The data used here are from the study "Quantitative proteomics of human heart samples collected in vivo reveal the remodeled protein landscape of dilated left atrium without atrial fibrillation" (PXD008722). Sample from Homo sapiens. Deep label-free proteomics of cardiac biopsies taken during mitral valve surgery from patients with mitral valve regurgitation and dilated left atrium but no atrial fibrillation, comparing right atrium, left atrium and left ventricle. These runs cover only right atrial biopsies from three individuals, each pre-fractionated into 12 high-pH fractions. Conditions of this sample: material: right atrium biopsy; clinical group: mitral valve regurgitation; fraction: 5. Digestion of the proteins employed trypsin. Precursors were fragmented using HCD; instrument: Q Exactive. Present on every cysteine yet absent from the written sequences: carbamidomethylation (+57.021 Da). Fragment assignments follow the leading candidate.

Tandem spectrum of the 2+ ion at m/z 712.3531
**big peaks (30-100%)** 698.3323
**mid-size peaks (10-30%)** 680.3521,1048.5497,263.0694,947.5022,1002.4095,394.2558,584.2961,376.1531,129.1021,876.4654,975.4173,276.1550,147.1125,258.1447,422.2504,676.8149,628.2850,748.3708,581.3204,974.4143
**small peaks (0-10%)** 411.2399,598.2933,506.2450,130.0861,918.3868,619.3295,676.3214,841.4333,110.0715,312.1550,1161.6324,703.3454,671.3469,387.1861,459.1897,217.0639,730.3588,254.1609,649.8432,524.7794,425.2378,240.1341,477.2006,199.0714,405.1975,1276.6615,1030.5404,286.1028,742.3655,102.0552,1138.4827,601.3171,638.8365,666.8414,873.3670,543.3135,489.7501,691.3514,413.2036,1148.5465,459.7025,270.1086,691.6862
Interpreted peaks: 680.3521: parent-64^2, 1048.5497: y(9), 263.0694: b(2), 947.5022: y(8), 376.1531: b(3), 129.1021: y(1)-18, 876.4654: y(7), 276.1550: y(2), 147.1125: y(1), 258.1447: y(2)-18, 748.3708: y(6), 581.3204: y(10)^2, 506.2450: y(4), 130.0861: y(1)-17, 619.3295: y(5), 312.1550: b(3)-64, 1161.6324: y(10), 703.3454: parent-18^2, 387.1861: y(3)-18, 459.1897: b(4)-18, 730.3588: y(6)-18, 524.7794: y(9)^2, 477.2006: b(4), 199.0714: b(2)-64, 405.1975: y(3), 1276.6615: y(11), 1030.5404: y(9)-18, 102.0552: Imm-E, 601.3171: y(5)-18, 638.8365: y(11)^2, 413.2036: b(4)-64, 1148.5465: b(10)
Rank 1: M[Oxidation]DLTAKELTEEK
Probability correct: 99%
Modifications: oxidation on M1 | Chemical formula: C59H102N14O24S | Theoretical neutral mass: 1422.6912 Da | Precursor error: +0.3 ppm | Intensity explained: 49% | Cleavages seen: 11 of 11 | Precursor neutral mass: 1422.692 Da